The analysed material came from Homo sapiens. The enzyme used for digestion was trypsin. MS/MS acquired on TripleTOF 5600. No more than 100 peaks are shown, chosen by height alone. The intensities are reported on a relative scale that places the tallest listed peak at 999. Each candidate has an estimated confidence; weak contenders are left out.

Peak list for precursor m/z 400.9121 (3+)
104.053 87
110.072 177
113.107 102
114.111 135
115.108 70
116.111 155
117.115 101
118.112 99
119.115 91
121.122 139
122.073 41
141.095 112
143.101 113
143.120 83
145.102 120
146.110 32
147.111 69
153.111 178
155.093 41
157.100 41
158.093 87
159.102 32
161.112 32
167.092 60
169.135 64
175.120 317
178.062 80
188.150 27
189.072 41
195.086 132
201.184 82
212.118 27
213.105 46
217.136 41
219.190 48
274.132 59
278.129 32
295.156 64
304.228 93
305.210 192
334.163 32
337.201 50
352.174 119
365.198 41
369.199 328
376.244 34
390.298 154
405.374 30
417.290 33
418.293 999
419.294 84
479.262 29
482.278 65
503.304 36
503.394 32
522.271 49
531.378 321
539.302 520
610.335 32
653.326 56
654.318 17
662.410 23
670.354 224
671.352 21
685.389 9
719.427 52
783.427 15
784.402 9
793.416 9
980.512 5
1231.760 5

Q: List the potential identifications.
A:
  (itraq8)-LIMGIGHR (0.99)

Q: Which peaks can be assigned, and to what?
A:
- b1, 418.29
- y5, 539.30
- y3, 369.20
- b2, 531.38
- y1, 175.12
- y6, 670.35
- tag ion, 305.21
- immonium H, 110.07
- reporter ion, 116.11
- a1, 390.30
- reporter ion, 121.12
- reporter ion, 114.11
- int GH, 195.09
- y3-NH3, 352.17
- reporter ion, 113.11
- reporter ion, 117.12
- reporter ion, 118.11
- reporter ion, 119.12
- immonium M, 104.05
- y1-NH3, 158.09
- b1+i, 419.29
- reporter ion, 115.11
- y4, 482.28
- y2-NH3, 295.16
- int GH-CO, 167.09
- y6-NH3, 653.33
- b4, 719.43
- y5-NH3, 522.27
- a2, 503.39
- b3, 662.41
- y6+i, 671.35
- y7, 783.43

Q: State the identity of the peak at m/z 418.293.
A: That peak, m/z 418.293, is b1: the first residue (L), charge 1+.

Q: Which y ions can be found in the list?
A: y1, y3, y4, y5, y6 and y7.